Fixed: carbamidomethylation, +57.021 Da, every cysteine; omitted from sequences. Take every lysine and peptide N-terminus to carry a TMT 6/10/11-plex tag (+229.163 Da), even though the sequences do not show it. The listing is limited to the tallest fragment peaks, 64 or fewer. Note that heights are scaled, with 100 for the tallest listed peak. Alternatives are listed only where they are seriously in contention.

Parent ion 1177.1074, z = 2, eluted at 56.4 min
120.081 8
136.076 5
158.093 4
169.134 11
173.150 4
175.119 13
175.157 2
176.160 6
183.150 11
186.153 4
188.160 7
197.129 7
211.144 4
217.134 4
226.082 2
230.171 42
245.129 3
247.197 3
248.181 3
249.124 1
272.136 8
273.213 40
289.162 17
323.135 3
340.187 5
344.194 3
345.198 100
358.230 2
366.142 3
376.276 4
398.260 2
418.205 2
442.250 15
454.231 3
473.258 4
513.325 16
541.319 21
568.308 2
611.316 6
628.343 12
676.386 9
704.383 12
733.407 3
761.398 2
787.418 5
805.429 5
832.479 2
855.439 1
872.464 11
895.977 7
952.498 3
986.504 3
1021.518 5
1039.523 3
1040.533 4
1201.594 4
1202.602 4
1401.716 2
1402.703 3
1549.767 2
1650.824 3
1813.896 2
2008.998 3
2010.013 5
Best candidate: DPVYTFSISQNPFPIENR
Confidence: 0.99
Chemical formula: C105[13C]4H162N25[15N]O32; Precursor mass error: +2.1 ppm; Share of listed intensity explained: 76%; Cleavages seen: 14 of 17; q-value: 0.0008; Source protein: Nuclear protein localization protein 4 homolog (Nploc4, P60670); Position in protein: 459-476; Organism: Mus musculus
Fragment ions:
120.081	immonium F
136.076	immonium Y
158.093	y(1)-NH3
169.134	internal-PV-CO
175.119	y(1)
183.150	internal-PI-CO
197.129	internal-PV
211.144	internal-PI
217.134	internal-PF-CO
230.171	tag ion
245.129	internal-PF
249.124	internal-TF
272.136	y(2)-NH3
289.162	y(2)
340.187	internal-PIE
345.198	b(1)
418.205	y(3)
442.250	b(2)
454.231	internal-PIEN
513.325	a(3)
541.319	b(3)
611.316	y(5)-NH3
628.343	y(5)
676.386	a(4)
704.383	b(4)
787.418	b(5)-H2O
805.429	b(5)
855.439	y(7)-NH3
872.464	y(7)
952.498	b(6)
986.504	y(8)
1021.518	b(7)-H2O
1039.523	b(7)
1201.594	y(10)
1202.602	y(10)+i
1401.716	y(12)
2008.998	y(17)
2010.013	y(17)+i

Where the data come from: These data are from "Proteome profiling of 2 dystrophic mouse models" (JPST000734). Sample origin: Mus musculus. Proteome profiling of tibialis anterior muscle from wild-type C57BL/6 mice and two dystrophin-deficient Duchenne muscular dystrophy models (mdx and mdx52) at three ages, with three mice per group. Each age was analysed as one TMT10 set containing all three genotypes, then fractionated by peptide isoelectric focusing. Sample conditions: strain: C57BL/6 background; material: tibialis anterior muscle; health: mixed: healthy and Duchenne muscular dystrophy models; time: 80 weeks of age; multiplexed genotypes: wild type, mdx, mdx52 (3 mice each); fraction: IEF fraction 29. Cleaved with trypsin. Spectra were acquired by HCD fragmentation; the instrument was Q Exactive.